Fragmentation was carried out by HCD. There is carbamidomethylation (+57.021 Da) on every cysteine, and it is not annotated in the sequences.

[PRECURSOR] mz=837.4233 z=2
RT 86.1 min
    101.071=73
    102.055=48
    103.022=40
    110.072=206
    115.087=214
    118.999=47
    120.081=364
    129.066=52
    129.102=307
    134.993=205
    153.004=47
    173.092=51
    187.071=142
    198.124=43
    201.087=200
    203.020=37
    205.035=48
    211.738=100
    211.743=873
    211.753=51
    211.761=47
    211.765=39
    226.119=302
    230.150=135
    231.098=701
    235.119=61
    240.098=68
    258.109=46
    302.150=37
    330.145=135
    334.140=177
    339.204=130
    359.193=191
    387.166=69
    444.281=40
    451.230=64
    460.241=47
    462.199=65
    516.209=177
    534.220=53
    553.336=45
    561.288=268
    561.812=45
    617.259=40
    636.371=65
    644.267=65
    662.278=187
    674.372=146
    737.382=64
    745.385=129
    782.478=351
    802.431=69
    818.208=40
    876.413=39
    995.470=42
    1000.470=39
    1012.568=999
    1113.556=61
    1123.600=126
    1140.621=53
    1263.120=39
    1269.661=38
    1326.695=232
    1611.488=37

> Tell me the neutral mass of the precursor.
M = (m/z − 1.00728) × 2 = 1672.832 Da.

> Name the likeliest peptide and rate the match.
EAFGEQPLQLTTKPD
Confidence in the match: firm

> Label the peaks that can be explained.
1012.568 is y9; 231.098 is y2; 120.081 is immonium F; 226.119 is int. QP; 561.288 is y5; 1326.695 is y12; 201.087 is b2; 359.193 is y3; 662.278 is b6; 516.209 is b5-H2O; 334.140 is int. FGE; 674.372 is y6; 187.071 is int. GE; 330.145 is b3-H2O; 230.150 is int. TK; 339.204 is int. QPL; 1123.600 is y10-NH3; 101.071 is immonium Q; 387.166 is b4-H2O; 802.431 is y7; 240.098 is int. EQ-H2O; 462.199 is int. FGEQ; 644.267 is b6-H2O; 737.382 is y13++; 1113.556 is b10; 534.220 is b5; 1140.621 is y10; 173.092 is a2; 102.055 is a1; 460.241 is y4; 258.109 is int. EQ; 553.336 is int. PLQLT; 561.812 is y10-H2O++; 198.124 is int. QP-CO; 444.281 is int. LTTK; 1000.470 is b9; 1269.661 is y11

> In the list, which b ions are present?
b2, b5, b6, b9 and b10.